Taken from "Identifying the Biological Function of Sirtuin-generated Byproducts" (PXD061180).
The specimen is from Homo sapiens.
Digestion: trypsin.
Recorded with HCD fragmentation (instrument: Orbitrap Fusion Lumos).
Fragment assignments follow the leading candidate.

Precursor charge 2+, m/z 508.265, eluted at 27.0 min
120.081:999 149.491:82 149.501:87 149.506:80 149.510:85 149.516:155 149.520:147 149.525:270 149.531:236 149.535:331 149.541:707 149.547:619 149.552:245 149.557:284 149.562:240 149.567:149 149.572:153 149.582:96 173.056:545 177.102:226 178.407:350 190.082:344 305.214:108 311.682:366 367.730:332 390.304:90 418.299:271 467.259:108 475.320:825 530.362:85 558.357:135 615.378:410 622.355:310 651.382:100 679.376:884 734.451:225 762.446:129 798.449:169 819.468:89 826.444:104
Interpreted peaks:
ion	m/z
y_2 +GN	190.082
b_1 +(tmtpro)-L	418.299
b_2 +G	475.320
b_3 +M(ox)	622.355
b_4 +G	679.376
b_5 +F	826.444
y_2-NH3	173.056
b_3-CH4SO	558.357
b_4-CH4SO	615.378
b_5-CH4SO	762.446
b_6-CH4SO	819.468
a_1	390.304
a_4	651.382
a_5	798.449
imm F	120.081
intact tag	305.214
Likeliest peptide: (tmtpro)-LGM(ox)GFGN (prob. 0.99)
Mods: a TMTpro tag on the N-terminus and oxidation on M3
Formula: C38[13C]7H71N9[15N]2O13S
Explained intensity: 49%
Measured neutral mass: 1014.515 Da
Order taken from the database: G6-N7